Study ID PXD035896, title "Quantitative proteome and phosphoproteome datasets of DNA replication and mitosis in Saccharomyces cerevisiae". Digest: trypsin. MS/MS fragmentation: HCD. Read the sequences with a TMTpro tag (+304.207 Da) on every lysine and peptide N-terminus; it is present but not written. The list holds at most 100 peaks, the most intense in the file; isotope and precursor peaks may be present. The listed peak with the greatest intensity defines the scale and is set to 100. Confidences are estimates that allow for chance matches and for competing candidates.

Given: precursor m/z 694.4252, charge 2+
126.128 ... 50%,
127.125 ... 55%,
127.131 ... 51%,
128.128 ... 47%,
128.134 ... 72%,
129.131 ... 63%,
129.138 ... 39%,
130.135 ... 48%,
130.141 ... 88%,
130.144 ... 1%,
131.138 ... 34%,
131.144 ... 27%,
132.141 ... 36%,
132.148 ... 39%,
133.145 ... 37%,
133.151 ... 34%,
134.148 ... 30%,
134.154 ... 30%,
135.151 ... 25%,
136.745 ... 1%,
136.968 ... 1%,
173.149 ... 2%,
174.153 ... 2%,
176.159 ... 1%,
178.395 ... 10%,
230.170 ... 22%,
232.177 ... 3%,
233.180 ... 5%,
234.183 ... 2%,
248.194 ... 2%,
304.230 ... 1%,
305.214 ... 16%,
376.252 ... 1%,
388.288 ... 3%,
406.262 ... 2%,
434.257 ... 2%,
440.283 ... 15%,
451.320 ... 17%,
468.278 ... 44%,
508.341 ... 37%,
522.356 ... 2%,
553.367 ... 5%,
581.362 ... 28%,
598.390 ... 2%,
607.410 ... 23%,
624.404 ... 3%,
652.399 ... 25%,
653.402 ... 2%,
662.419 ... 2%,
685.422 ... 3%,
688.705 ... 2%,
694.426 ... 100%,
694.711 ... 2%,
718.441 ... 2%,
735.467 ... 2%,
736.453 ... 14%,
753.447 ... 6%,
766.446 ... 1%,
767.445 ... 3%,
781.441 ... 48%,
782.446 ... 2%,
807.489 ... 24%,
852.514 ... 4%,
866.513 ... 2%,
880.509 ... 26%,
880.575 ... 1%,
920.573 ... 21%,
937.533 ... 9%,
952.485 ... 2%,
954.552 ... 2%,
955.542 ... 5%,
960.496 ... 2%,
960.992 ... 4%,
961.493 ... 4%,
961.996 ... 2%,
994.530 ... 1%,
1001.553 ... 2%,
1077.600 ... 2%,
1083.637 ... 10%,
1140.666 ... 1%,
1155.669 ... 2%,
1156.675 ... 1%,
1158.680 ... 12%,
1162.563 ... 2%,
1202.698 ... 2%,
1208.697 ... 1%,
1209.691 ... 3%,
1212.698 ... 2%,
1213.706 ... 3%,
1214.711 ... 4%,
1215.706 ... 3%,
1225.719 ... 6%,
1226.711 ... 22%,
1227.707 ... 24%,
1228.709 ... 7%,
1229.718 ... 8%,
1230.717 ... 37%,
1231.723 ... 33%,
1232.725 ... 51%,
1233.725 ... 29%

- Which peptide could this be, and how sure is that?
  YLAEVGK
Reliability: near certain, 99%

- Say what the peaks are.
  - 451.32: y(1)
- 508.34: y(2)
- 607.41: y(3)
- 736.45: y(4)
- 807.49: y(5)
- 920.57: y(6)
- 468.28: b(1)
- 581.36: b(2)
- 652.40: b(3)
- 781.44: b(4)
- 880.51: b(5)
- 937.53: b(6)
- 718.44: y(4)-H2O
- 440.28: a(1)
- 553.37: a(2)
- 624.40: a(3)
- 753.45: a(4)
- 852.51: a(5)
- 685.42: parent-H2O++
- 694.43: parent++
- 305.21: tag ion
- 126.13: reporter ion
- 127.13: reporter ion
- 127.13: reporter ion
- 128.13: reporter ion
- 128.13: reporter ion
- 129.13: reporter ion
- 129.14: reporter ion
- 130.14: reporter ion
- 130.14: reporter ion
- 130.14: reporter ion
- 131.14: reporter ion
- 131.14: reporter ion
- 132.14: reporter ion
- 132.15: reporter ion
- 133.15: reporter ion
- 133.15: reporter ion
- 134.15: reporter ion
- 134.15: reporter ion
- 135.15: reporter ion
- 653.40: b(3) 13C
- 782.45: b(4) 13C

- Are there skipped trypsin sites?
  It has none.

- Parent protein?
  High-affinity hexose transporter HXT6 (HXT6, P39003), residues 262 to 268; the same sequence is also encoded elsewhere (other genes: 1).

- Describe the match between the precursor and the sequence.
  Referenced to the computed m/z of 694.4257, the error is -0.7 ppm.

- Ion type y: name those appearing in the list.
  y1, y2, y3, y4, y5 and y6.